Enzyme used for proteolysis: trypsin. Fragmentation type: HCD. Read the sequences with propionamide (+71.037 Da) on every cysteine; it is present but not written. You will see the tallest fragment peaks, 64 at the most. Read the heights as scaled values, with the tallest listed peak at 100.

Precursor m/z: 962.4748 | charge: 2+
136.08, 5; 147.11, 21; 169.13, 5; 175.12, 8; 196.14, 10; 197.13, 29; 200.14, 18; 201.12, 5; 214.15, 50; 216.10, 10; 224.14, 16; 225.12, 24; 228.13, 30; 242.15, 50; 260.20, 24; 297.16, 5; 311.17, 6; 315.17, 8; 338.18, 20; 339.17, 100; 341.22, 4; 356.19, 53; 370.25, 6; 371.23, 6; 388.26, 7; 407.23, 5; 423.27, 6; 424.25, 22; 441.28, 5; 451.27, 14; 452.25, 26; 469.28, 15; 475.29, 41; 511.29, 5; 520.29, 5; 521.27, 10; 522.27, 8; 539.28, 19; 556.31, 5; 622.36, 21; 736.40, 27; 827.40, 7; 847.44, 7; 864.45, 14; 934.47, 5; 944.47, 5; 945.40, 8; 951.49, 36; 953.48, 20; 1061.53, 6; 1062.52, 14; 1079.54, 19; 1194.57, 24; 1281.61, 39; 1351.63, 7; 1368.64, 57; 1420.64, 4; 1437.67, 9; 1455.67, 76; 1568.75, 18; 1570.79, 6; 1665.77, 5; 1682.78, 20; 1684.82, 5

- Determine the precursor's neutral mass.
  The calculation (m/z − 1.00728) × 2 returns 1922.935 Da.

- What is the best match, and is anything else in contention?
  QLNLSSSDQSQNFSQLK, near certain

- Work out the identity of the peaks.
  339.17 b3-17; 1455.67 y13; 1368.64 y12; 356.19 b3; 242.15 b2; 214.15 a2; 475.29 y4; 1281.61 y11; 951.49 y8; 228.13 LN internal; 736.40 y6; 452.25 b4-17; 225.12 b2-17; 1194.57 y10; 260.20 y2; 622.36 y5; 147.11 y1; 338.18 b3-18; 1682.78 y15; 953.48 parent-18^2; 539.28 b5-17; 1079.54 y9; 1568.75 y14; 200.14 LN-28 internal; 224.14 b2-18; 469.28 b4; 864.45 y7; 451.27 b4-18; 1062.52 y9-17; 216.10 QS internal; 1437.67 y13-18; 315.17 NLS internal; 847.44 y7-17; 827.40 b8-18; 388.26 y3; 371.23 y3-17; 1061.53 y9-18; 370.25 y3-18; 201.12 LS internal; 556.31 b5; 297.16 NLS-18 internal; 441.28 a4; 1665.77 y15-17; 934.47 y8-17; 341.22 LNL internal

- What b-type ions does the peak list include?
  b2, b3, b4 and b5.